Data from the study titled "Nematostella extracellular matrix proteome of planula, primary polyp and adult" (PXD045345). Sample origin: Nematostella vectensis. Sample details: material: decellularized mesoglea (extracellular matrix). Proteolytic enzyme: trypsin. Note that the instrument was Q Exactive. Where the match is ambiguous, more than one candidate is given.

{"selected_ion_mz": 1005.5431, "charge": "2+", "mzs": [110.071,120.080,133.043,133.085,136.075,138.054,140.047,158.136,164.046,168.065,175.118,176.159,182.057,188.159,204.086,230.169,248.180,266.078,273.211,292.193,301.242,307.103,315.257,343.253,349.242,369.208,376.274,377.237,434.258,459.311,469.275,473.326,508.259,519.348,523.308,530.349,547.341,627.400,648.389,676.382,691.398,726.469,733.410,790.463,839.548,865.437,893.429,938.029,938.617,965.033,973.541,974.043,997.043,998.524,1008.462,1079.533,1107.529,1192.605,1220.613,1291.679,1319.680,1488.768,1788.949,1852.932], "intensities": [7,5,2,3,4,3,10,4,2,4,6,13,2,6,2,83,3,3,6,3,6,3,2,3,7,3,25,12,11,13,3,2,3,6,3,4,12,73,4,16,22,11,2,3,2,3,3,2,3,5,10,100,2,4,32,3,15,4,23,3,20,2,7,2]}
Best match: [TMT6plex]-FGLEGC[Carbamidomethyl]DVLVPAM[Oxidation]K[TMT6plex]
Conf.: 99%
Molecular formula: C84[13C]8H150N18[15N]2O25S2 | Precursor mass error: -0.7 ppm | Matched intensity: 65% | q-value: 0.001 | Protein match: 2-oxoglutarate dehydrogenase complex component E1 (NEMVEDRAFT_v1g189628, A7SGK7) | Neutral mass: 2009.072 Da
Peak assignments: 120.080: immonium F, 133.043: immonium C(cam), 230.169: tag ion, 349.242: a_1, 376.274: y_1, 377.237: b_1, 434.258: b_2, 459.311: y_2-CH4SO, 519.348: a_3, 523.308: y_2, 530.349: y_3-CH4SO, 547.341: b_3, 627.400: y_4-CH4SO, 648.389: a_4, 676.382: b_4, 691.398: y_4, 726.469: y_5-CH4SO, 733.410: b_5, 790.463: y_5, 839.548: y_6-CH4SO, 865.437: a_6, 893.429: b_6, 938.617: y_7-CH4SO, 973.541: precursor-CH4SO 2+, 1008.462: b_7, 1079.533: a_8, 1107.529: b_8, 1220.613: b_9, 1291.679: a_10, 1319.680: b_10